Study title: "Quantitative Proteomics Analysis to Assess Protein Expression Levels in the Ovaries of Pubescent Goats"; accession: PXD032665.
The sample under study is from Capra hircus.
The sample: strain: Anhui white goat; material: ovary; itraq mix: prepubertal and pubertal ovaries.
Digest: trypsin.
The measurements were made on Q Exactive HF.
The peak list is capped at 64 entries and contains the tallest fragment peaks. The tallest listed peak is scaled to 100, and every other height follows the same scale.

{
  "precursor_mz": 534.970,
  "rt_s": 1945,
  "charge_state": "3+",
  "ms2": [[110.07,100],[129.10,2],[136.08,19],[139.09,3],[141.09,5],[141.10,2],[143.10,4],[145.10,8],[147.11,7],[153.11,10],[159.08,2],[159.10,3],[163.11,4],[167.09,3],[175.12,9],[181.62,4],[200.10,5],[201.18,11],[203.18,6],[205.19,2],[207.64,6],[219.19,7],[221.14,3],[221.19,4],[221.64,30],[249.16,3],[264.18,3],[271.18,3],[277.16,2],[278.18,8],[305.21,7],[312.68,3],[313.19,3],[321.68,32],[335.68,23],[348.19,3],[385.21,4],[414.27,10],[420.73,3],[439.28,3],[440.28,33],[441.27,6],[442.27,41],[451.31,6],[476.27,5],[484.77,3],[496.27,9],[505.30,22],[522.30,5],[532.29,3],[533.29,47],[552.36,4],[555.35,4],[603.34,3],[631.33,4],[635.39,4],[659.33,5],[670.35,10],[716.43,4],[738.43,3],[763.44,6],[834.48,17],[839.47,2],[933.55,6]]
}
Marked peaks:
imm H 110.07
imm Y 136.08
y1 175.12
y2-NH3 271.18
int AQI 313.19
b4^2+ 335.68
int IYA 348.19
b5^2+ 385.21
b6^2+ 420.73
b3 476.27
b7^2+ 484.77
y4 522.30
b8-H2O^2+ 532.29
y5 635.39
b4 670.35
y6 763.44
y7 834.48
y8 933.55
Top hit: [iTRAQ8plex]-GGGH[Carbamidomethyl]VAQIYAIR
Confidence in the match: 0.30
Also possible: -
Observed mass: 1601.888 Da